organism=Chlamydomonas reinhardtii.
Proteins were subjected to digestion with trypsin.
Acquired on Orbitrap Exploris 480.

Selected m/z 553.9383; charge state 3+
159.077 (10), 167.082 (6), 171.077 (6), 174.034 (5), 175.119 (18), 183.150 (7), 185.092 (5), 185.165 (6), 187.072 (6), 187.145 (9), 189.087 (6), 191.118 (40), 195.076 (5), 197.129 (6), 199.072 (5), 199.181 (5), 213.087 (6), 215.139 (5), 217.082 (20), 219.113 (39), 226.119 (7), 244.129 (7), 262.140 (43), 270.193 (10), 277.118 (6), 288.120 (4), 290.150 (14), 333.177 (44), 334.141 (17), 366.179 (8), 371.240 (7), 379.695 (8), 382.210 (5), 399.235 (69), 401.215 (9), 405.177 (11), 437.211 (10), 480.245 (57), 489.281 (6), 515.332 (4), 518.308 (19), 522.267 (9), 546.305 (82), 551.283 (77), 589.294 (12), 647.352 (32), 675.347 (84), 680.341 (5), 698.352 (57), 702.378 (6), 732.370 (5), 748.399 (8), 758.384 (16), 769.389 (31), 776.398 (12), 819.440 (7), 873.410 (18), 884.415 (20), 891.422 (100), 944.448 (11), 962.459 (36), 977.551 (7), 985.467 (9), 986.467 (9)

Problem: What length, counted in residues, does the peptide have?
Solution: 14 residues long.

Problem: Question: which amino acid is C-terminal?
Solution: Lysine (K)

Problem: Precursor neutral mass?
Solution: Multiplying (m/z − 1.00728) by 3 gives a neutral mass of 1658.793 Da.

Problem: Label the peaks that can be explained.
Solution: 159.077: int DA-CO, 187.072: int DA, 189.087: int TD-CO, 191.118: b3-H2O^2+, 199.072: int TD-H2O, 217.082: int TD, 219.113: int AF, 244.129: y2-H2O, 262.140: y2, 270.193: b2, 277.118: int EF, 288.120: int TDA, 290.150: int AFA, 333.177: y3, 334.141: int DAF, 366.179: int FAF, 371.240: a3, 379.695: b6-H2O^2+, 382.210: b3-NH3, 399.235: b3, 405.177: int DAFA, 437.211: b7-H2O^2+, 480.245: y4, 518.308: a4, 546.305: b4, 551.283: y5, 647.352: a5, 675.347: b5, 680.341: y6-H2O, 698.352: y6, 748.399: a6, 758.384: b6-H2O, 769.389: y7, 776.398: b6, 873.410: b7-H2O, 884.415: y8, 891.422: b7, 944.448: b8-H2O, 962.459: b8, 985.467: y9, 986.467: y9 isotope

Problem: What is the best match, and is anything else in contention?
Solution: RLEFETDAFAFADK [secure]